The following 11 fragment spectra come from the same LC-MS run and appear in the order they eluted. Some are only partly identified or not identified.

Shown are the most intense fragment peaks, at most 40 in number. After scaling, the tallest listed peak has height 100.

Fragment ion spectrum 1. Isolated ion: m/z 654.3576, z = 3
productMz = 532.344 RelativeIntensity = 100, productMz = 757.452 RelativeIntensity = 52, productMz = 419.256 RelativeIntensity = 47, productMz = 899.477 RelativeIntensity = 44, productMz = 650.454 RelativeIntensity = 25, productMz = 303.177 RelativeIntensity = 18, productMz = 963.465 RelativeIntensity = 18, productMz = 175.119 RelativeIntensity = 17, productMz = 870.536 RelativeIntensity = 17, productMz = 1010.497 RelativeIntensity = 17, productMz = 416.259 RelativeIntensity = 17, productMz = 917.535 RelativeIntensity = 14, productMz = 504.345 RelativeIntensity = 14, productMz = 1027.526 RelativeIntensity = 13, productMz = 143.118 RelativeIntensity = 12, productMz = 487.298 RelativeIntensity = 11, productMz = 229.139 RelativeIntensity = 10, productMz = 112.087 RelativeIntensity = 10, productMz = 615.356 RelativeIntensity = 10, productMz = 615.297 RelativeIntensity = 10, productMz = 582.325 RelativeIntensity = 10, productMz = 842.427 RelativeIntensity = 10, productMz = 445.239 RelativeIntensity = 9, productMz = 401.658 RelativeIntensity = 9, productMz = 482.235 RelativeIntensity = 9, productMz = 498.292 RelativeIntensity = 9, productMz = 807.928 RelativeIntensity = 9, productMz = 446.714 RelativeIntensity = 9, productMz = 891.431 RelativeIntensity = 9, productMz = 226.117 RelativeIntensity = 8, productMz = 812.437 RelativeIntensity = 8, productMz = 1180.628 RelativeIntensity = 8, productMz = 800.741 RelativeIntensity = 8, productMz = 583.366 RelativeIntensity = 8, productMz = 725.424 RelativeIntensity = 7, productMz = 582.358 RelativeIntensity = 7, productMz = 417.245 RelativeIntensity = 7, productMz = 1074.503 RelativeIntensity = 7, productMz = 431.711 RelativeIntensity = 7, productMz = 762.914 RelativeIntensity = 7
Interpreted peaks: 175.119 (y1 +R) | 303.177 (y2 +Q) | 416.259 (y3 +L) | 487.298 (y4 +A) | 615.356 (y5 +Q) | 963.465 (y8 +SM[+15.9949]N) | 482.235 (y8²⁺) | 419.256 (b1 +[+304.2071]-N) | 532.344 (b2 +I) | 757.452 (b5 +PAG) | 870.536 (b6 +L) | 812.437 (y7-CH4SO) | 1027.526 (y9-CH4SO) | 1074.503 (y9-NH3) | 504.345 (a2) | 226.117 (int. PAG) | 112.087 (imm(R-NH3))
Leading candidate: [+304.2071]-NIPAGLQSM[+15.9949]NQALQR
Conf.: confident, 99%
Organism: Homo sapiens; Precursor neutral mass: 1960.051 Da

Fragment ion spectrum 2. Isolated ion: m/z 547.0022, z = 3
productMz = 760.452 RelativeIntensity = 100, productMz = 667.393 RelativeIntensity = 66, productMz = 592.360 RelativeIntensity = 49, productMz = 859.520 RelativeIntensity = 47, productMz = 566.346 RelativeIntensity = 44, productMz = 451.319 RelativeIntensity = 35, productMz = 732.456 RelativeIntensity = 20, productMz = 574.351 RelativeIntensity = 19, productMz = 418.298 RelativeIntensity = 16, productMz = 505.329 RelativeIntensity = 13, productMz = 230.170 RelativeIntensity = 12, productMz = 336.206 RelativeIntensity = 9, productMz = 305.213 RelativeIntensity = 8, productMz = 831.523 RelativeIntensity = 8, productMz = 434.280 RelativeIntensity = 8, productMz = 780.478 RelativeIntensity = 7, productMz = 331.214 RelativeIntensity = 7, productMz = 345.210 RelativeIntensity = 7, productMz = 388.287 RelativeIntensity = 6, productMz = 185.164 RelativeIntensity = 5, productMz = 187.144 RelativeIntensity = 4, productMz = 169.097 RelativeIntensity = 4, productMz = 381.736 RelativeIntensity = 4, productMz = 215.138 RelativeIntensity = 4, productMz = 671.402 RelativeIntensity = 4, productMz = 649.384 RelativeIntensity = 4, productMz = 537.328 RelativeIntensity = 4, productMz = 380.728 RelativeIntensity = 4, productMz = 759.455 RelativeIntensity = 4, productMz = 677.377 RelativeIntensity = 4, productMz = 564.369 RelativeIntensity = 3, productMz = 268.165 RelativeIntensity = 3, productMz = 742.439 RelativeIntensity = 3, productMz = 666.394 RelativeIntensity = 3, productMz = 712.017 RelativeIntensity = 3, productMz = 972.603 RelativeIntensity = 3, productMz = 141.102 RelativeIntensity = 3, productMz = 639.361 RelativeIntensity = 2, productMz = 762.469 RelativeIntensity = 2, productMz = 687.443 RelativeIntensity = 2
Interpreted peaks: 451.319 (y1 +K[+304.2071]) | 566.346 (y2 +D) | 667.393 (y3 +T) | 780.478 (y4 +I) | 418.298 (b1 +[+304.2071]-L) | 505.329 (b2 +S) | 592.360 (b3 +S) | 760.452 (b5 +PA) | 859.520 (b6 +V) | 972.603 (b7 +I) | 649.384 (y3-H2O) | 762.469 (y4-H2O) | 381.736 (y4-H2O²⁺) | 574.351 (b3-H2O) | 671.402 (b4-H2O) | 742.439 (b5-H2O) | 564.369 (a3) | 732.456 (a5) | 831.523 (a6) | 141.102 (int. PA-CO) | 169.097 (int. PA) | 187.144 (int. IT-CO) | 215.138 (int. IT) | 268.165 (int. PAV) | 305.213 (tag ion)
Leading candidate: [+304.2071]-LSSPAVITDK[+304.2071]
Conf.: confident, 99%
Organism: Homo sapiens; Precursor neutral mass: 1637.985 Da

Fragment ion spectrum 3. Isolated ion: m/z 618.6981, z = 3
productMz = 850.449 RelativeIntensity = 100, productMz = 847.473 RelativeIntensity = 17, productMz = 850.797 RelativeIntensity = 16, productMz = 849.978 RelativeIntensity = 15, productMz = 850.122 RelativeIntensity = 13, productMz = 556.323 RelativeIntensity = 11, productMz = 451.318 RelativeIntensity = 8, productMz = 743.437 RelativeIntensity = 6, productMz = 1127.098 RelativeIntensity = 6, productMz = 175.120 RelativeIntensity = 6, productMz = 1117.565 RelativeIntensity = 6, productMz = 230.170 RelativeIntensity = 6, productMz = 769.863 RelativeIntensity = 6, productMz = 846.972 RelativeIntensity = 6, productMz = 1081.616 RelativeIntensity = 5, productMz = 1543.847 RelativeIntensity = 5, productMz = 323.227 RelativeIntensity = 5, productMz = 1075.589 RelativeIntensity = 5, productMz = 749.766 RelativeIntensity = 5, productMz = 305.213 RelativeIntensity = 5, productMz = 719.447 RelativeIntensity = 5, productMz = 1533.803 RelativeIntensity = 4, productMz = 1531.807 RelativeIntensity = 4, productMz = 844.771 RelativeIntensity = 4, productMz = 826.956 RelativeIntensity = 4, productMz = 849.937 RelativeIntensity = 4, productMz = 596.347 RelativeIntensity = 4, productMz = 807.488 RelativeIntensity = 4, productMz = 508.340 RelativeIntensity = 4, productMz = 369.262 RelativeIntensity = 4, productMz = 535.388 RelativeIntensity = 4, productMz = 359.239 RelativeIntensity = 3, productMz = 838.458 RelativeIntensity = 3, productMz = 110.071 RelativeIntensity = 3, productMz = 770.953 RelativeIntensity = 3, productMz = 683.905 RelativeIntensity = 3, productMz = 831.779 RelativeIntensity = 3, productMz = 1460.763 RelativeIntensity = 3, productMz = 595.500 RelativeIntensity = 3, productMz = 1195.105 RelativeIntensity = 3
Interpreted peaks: 175.120 (y1 +R) | 359.239 (y3 +LA) | 743.437 (y7) | 1117.565 (y10 +VC[+57.0215]D) | 369.262 (b1²⁺ +[+304.2071]-K[+304.2071]) | 556.323 (b4²⁺ +VC[+57.0215]D) | 683.905 (b7²⁺ +IAA) | 305.213 (tag ion)
Leading candidate: [+304.2071]-K[+304.2071]VC[+57.0215]DIAAELAR
Conf.: probable, 90%
Organism: Homo sapiens; Precursor neutral mass: 1853.072 Da

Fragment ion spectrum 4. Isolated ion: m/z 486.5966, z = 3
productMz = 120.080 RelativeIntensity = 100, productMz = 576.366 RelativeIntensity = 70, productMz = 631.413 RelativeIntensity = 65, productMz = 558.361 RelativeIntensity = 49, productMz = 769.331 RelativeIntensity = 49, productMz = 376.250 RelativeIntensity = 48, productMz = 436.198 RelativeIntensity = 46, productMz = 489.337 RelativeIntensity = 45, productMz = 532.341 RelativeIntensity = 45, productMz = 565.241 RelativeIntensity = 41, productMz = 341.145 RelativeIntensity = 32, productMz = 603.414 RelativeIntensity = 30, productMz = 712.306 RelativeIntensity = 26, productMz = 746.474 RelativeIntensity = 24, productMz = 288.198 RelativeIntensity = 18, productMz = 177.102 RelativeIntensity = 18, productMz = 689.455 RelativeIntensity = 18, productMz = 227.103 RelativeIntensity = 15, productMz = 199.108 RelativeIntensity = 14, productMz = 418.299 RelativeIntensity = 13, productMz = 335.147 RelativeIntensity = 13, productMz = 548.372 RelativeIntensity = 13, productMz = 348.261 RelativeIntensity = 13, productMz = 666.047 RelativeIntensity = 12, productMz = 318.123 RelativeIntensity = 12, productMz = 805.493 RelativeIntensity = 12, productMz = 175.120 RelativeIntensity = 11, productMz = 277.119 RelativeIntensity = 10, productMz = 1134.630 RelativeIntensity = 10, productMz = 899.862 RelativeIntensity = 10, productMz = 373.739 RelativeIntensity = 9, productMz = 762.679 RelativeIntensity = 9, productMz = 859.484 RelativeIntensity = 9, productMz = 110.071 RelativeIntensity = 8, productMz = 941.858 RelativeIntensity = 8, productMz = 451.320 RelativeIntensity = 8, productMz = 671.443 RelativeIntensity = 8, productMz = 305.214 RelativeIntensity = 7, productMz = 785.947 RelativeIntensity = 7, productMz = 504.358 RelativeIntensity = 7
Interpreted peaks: 175.120 (y1 +R) | 335.147 (y2 +C[+57.0215]) | 436.198 (y3 +T) | 565.241 (y4 +E) | 712.306 (y5 +F) | 769.331 (y6 +G) | 376.250 (b1 +[+304.2071]-A) | 489.337 (b2 +L) | 576.366 (b3 +S) | 689.455 (b4 +I) | 746.474 (b5 +G) | 318.123 (y2-NH3) | 558.361 (b3-H2O) | 671.443 (b4-H2O) | 348.261 (a1) | 548.372 (a3) | 277.119 (int. FE) | 120.080 (imm(F)) | 305.214 (tag ion)
Leading candidate: [+304.2071]-ALSIGFETC[+57.0215]R
Conf.: confident, 99%
Organism: Homo sapiens; Precursor neutral mass: 1456.768 Da

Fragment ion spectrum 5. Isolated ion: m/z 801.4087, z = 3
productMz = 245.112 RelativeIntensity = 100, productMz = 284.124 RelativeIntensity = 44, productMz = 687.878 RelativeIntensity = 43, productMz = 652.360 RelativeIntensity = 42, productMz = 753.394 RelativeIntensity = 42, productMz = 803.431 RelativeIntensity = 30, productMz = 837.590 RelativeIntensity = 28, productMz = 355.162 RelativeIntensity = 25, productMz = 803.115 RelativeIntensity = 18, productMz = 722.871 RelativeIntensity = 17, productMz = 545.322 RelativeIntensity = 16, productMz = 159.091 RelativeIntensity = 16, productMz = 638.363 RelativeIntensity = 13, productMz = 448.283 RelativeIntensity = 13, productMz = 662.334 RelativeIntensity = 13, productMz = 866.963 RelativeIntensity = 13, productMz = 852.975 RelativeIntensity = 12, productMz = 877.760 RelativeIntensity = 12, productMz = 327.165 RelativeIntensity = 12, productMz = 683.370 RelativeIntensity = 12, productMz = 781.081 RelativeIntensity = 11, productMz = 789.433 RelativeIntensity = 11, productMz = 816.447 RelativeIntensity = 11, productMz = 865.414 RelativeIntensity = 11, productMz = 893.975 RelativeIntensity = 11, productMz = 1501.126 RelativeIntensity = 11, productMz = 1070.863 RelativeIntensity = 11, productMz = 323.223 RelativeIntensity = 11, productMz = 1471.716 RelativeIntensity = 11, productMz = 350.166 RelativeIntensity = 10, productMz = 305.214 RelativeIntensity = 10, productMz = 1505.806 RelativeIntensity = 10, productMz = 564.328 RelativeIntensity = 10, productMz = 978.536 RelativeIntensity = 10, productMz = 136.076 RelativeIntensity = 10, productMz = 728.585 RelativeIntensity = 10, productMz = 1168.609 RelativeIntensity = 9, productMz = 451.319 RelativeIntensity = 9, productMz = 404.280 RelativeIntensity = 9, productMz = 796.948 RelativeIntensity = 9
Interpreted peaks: 245.112 (y2 +PE) | 652.360 (b5²⁺) | 687.878 (b6²⁺ +A) | 1505.806 (b7 +M) | 753.394 (b7²⁺) | 866.963 (b9²⁺ +VQ) | 893.975 (b10-NH3²⁺) | 284.124 (int. PAD) | 355.162 (int. APAD) | 136.076 (imm(Y)) | 159.091 (imm(W)) | 305.214 (tag ion)
Leading candidate: [+304.2071]-K[+304.2071]GC[+57.0215]YWAMVQAPADAPE
Conf.: probable, 90%
Organism: Homo sapiens; Precursor neutral mass: 2401.204 Da

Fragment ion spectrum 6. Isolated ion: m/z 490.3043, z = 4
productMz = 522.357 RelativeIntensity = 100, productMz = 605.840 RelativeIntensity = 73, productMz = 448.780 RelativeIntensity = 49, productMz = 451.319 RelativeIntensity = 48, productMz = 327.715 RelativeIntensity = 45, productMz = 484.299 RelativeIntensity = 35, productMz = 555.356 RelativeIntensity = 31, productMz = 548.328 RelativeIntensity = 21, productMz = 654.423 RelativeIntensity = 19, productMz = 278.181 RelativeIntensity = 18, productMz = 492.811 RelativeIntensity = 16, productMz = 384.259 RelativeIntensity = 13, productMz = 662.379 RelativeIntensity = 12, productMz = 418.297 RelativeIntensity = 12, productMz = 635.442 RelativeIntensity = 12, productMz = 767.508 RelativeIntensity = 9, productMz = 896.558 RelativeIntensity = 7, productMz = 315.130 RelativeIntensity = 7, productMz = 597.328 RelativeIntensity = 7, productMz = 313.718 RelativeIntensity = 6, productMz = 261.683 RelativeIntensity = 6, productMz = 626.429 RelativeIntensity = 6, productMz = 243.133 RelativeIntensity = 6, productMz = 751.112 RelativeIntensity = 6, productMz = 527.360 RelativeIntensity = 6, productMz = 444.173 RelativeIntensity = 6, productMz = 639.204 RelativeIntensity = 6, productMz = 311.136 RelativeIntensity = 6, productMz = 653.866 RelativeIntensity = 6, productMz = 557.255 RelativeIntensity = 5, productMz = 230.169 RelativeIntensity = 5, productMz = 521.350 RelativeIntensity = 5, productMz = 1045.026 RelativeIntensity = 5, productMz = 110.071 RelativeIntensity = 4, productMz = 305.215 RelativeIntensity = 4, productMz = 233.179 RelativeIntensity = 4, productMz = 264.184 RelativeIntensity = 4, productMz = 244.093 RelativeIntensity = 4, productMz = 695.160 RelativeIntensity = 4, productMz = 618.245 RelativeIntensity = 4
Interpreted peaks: 451.319 (y1 +K[+304.2071]) | 522.357 (y2 +A) | 261.683 (y2²⁺) | 635.442 (y3 +I) | 418.297 (b1 +[+304.2071]-I) | 555.356 (b2 +H) | 278.181 (b2²⁺) | 654.423 (b3 +V) | 327.715 (b3²⁺) | 767.508 (b4 +L) | 384.259 (b4²⁺) | 896.558 (b5 +E) | 448.780 (b5²⁺) | 484.299 (b6²⁺ +A) | 548.328 (b7²⁺ +Q) | 605.840 (b8²⁺ +D) | 662.379 (b9²⁺ +L) | 597.328 (b8-NH3²⁺) | 653.866 (b9-NH3²⁺) | 527.360 (a2) | 626.429 (a3) | 243.133 (int. LE) | 244.093 (int. QD) | 315.130 (int. AQD) | 444.173 (int. EAQD) | 110.071 (imm(H)) | 305.215 (tag ion)
Leading candidate: [+304.2071]-IHVLEAQDLIAK[+304.2071]
Conf.: confident, 99%
Organism: Homo sapiens; Precursor neutral mass: 1957.188 Da

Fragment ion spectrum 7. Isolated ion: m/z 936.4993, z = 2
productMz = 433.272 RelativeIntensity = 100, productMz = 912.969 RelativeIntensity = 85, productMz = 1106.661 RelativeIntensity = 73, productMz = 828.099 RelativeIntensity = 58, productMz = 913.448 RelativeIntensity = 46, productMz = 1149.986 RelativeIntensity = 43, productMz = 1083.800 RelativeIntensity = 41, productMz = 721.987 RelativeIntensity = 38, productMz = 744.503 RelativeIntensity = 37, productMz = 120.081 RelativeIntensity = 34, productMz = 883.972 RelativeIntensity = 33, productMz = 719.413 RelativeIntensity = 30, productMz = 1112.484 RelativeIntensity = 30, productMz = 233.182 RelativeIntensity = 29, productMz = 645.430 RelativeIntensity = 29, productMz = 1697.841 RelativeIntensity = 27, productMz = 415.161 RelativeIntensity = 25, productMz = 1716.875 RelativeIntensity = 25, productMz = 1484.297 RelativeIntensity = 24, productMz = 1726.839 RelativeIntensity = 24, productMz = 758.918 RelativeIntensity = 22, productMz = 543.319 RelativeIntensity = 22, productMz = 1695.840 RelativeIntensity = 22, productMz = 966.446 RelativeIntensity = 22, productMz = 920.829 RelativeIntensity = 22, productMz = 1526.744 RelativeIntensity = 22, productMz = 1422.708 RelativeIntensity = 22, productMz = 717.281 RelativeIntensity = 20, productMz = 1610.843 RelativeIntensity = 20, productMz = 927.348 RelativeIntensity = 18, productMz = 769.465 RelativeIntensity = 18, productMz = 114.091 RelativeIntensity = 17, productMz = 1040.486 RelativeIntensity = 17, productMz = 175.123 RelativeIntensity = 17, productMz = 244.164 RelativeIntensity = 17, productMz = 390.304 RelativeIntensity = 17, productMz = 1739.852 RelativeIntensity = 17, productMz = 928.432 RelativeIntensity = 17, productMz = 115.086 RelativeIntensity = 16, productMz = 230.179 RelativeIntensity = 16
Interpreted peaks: 433.272 (b1 +[+304.2071]-Q) | 645.430 (b3 +VL) | 744.503 (b4 +V) | 1422.708 (y12-NH3) | 120.081 (imm(F))
Leading candidate: [+304.2071]-QVLVENFSNFTNR
Conf.: probable, 90%
Organism: Homo sapiens; Precursor neutral mass: 1870.984 Da

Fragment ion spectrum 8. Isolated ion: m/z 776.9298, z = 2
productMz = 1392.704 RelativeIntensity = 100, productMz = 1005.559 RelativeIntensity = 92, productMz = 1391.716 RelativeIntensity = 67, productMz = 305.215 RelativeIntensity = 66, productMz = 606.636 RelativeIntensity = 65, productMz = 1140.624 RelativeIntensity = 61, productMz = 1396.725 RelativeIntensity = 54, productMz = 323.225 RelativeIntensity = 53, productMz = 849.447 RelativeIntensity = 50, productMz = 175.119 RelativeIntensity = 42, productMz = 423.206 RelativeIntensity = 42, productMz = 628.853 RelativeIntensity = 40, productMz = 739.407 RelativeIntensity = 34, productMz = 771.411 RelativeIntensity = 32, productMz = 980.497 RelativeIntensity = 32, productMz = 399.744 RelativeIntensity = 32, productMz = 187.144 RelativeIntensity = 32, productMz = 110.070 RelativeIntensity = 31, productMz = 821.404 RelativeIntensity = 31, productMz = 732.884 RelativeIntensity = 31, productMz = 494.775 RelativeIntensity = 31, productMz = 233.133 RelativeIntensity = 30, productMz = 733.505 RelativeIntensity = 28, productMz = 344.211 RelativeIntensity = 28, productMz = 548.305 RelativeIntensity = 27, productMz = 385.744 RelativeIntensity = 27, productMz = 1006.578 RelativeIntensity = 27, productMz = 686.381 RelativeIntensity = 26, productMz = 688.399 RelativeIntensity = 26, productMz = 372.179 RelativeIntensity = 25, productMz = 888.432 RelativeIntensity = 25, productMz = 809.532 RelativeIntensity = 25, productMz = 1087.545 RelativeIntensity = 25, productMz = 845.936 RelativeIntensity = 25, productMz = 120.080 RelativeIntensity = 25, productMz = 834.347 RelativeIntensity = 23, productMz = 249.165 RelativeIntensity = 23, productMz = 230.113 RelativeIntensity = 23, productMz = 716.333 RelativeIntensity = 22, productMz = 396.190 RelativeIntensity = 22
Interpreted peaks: 175.119 (y1 +R) | 1005.559 (y8) | 548.305 (b2 +[+304.2071]-QD) | 494.775 (y8-NH3²⁺) | 305.215 (tag ion)
Leading candidate: [+304.2071]-QDMLTLQMLR
Conf.: unlikely, 30%
Competing matches: [+304.2071]-QDMLTLQMIR, unlikely, 30%
I/L variants: identical fragment masses.
Precursor neutral mass: 1551.845 Da

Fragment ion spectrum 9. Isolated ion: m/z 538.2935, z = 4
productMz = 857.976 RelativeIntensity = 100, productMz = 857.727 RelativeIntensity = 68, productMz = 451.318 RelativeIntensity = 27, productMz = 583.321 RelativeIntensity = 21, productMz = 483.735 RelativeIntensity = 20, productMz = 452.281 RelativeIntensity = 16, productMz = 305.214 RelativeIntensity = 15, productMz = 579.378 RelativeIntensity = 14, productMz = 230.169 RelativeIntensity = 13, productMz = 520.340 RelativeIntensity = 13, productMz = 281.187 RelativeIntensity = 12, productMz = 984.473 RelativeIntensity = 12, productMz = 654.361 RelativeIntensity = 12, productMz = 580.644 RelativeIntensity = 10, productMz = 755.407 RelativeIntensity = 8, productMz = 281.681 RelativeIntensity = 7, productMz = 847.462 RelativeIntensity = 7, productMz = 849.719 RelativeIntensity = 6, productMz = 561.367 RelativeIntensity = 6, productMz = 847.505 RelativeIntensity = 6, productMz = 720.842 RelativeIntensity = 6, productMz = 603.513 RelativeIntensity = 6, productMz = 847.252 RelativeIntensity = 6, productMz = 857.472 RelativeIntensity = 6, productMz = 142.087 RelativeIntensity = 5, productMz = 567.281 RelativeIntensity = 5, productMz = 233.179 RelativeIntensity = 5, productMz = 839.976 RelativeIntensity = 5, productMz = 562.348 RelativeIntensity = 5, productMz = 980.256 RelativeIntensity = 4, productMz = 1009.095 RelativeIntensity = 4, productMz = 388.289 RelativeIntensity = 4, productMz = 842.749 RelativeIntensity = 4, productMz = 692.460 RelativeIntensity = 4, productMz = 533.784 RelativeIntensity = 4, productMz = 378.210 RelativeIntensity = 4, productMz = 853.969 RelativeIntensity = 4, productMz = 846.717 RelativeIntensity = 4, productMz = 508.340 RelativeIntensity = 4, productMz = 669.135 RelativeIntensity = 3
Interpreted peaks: 451.318 (y1 +K[+304.2071]) | 579.378 (y2 +Q) | 692.460 (y3 +L) | 452.281 (b1 +[+304.2071]-F) | 583.321 (b2 +M) | 654.361 (b3 +A) | 755.407 (b4 +T) | 984.473 (b6 +ND) | 561.367 (y2-H2O) | 562.348 (y2-NH3) | 281.681 (y2-NH3²⁺) | 533.784 (precursor-H2O⁴⁺) | 305.214 (tag ion)
Leading candidate: [+304.2071]-FMATNDLMTELQK[+304.2071]
Conf.: confident, 99%
Organism: Homo sapiens; Precursor neutral mass: 2149.145 Da

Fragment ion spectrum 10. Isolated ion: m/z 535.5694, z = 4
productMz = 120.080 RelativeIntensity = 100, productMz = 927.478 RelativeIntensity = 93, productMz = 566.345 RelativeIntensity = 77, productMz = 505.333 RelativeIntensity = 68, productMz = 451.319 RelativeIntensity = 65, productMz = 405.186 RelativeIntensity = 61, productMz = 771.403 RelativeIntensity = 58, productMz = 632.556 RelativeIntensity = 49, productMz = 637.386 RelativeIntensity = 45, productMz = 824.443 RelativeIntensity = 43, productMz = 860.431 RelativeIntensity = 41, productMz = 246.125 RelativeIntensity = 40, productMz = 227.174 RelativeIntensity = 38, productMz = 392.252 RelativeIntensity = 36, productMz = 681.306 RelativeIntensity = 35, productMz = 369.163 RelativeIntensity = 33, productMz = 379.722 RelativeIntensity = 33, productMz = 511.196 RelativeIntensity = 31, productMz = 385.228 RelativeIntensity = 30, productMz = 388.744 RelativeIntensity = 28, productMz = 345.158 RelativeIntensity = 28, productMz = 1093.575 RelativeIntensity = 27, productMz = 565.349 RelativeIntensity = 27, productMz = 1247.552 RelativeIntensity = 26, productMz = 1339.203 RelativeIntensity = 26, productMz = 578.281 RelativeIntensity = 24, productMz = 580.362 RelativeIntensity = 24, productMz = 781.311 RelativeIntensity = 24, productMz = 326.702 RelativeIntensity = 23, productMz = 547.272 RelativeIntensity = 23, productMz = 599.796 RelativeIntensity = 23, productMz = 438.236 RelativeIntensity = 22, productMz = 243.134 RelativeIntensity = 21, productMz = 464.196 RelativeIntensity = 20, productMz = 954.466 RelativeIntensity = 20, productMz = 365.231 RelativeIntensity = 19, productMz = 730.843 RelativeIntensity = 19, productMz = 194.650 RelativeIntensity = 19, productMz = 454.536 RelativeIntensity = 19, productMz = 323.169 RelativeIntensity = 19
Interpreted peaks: 451.319 (y1 +K[+304.2071]) | 566.345 (y2 +D) | 388.744 (y4²⁺ +PL) | 392.252 (b1 +[+304.2071]-S) | 505.333 (b2 +I) | 824.443 (b5 +FGD) | 120.080 (imm(F))
Leading candidate: [+304.2071]-SIFGDALLIEPLDK[+304.2071]
Conf.: probable, 90%
Organism: Homo sapiens; Precursor neutral mass: 2138.248 Da

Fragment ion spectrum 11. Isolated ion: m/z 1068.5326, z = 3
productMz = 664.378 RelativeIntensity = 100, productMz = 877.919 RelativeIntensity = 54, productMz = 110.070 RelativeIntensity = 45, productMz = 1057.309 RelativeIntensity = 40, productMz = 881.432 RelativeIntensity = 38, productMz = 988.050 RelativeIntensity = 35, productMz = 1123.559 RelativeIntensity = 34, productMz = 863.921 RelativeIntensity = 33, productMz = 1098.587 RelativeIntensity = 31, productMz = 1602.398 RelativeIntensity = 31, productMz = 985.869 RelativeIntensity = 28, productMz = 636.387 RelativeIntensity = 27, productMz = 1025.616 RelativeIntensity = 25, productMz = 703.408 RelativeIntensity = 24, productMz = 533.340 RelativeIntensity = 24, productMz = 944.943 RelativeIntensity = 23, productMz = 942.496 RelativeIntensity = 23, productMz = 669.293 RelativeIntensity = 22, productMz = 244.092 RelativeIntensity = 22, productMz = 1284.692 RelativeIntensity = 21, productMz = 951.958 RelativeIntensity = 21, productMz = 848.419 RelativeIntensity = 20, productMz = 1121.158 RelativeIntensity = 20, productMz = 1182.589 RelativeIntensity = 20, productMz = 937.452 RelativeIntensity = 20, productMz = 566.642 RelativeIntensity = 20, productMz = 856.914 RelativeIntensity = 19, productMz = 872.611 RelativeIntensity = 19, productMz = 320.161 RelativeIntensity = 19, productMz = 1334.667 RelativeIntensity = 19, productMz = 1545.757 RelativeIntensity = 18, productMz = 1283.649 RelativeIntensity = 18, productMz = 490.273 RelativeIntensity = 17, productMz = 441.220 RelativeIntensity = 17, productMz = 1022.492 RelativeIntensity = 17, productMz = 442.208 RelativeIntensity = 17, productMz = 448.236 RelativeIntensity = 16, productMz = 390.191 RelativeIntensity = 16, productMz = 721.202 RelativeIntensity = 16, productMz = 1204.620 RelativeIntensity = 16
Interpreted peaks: 1098.587 (y9) | 1284.692 (y10 +W) | 1283.649 (y20²⁺) | 881.432 (b5) | 1123.559 (b7 +IE) | 1204.620 (b8-H2O) | 877.919 (b12-H2O²⁺) | 951.958 (b13-NH3²⁺) | 110.070 (imm(H))
Leading candidate: [+304.2071]-FGEENIEVYHSYFWPLEWTIPSR
Conf.: possible, 60%
Precursor neutral mass: 3202.576 Da

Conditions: The sample under study is from Homo sapiens. Experimental condition: run type: fraction series; material: spinal cord tissue; extract: high-pH reversed-phase peptide fraction; fraction: 05. Protease for the digest: trypsin. Peptides were fragmented with HCD and the spectra were recorded on Orbitrap Astral.